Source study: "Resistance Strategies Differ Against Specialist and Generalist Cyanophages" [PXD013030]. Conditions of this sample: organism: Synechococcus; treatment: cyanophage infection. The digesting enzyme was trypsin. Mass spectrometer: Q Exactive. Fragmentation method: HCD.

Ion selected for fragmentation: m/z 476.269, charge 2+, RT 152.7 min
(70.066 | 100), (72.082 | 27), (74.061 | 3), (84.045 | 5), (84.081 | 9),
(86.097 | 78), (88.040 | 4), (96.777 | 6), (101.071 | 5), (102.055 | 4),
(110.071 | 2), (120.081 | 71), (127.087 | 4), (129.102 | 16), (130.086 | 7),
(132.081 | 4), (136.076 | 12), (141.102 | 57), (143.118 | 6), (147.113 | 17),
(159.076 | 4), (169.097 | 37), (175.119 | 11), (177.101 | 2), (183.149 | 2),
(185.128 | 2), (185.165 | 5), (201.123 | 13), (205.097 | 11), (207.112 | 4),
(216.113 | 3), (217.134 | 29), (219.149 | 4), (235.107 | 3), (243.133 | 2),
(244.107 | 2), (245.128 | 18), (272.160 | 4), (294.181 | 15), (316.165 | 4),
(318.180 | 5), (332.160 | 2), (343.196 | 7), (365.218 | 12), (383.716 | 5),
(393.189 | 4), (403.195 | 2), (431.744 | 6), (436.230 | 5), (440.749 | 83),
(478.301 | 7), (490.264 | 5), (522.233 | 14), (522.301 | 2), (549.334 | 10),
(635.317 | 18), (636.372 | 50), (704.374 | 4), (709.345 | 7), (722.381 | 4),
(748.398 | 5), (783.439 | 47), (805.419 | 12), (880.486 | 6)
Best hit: APFSALAFK
Est. probability: 0.99
Also possible: n/a
PTMs: none | Monoisotopic mass: 950.5226 Da | Explained intensity: 77% | Cleavages seen: 8 of 8 | Measured neutral mass: 950.523 Da | Order taken from the database: none
Explained peaks:
(70.066 | 100) immonium P, (72.082 | 27) n/a, (74.061 | 3) n/a, (84.045 | 5) n/a, (84.081 | 9) immonium K-NH3,
(86.097 | 78) immonium L/I, (88.040 | 4) n/a, (96.777 | 6) n/a, (101.071 | 5) n/a, (102.055 | 4) n/a,
(110.071 | 2) n/a, (120.081 | 71) immonium F, (127.087 | 4) n/a, (129.102 | 16) y1-H2O, (130.086 | 7) y1-NH3,
(132.081 | 4) n/a, (136.076 | 12) n/a, (141.102 | 57) a2, (143.118 | 6) n/a, (147.113 | 17) y1,
(159.076 | 4) int. SA, (169.097 | 37) b2, (175.119 | 11) n/a, (177.101 | 2) n/a, (183.149 | 2) n/a,
(185.128 | 2) int. AL, (185.165 | 5) n/a, (201.123 | 13) n/a, (205.097 | 11) n/a, (207.112 | 4) int. FS-CO,
(216.113 | 3) n/a, (217.134 | 29) int. PF-CO, (219.149 | 4) n/a, (235.107 | 3) int. FS, (243.133 | 2) n/a,
(244.107 | 2) n/a, (245.128 | 18) int. PF, (272.160 | 4) int. SAL, (294.181 | 15) y2, (316.165 | 4) b3,
(318.180 | 5) n/a, (332.160 | 2) int. PFS, (343.196 | 7) int. SALA, (365.218 | 12) y3, (383.716 | 5) n/a,
(393.189 | 4) n/a, (403.195 | 2) b4, (431.744 | 6) y8-H2O²⁺, (436.230 | 5) n/a, (440.749 | 83) y8²⁺,
(478.301 | 7) y4, (490.264 | 5) n/a, (522.233 | 14) n/a, (522.301 | 2) n/a, (549.334 | 10) y5,
(635.317 | 18) n/a, (636.372 | 50) y6, (704.374 | 4) n/a, (709.345 | 7) n/a, (722.381 | 4) n/a,
(748.398 | 5) n/a, (783.439 | 47) y7, (805.419 | 12) b8, (880.486 | 6) y8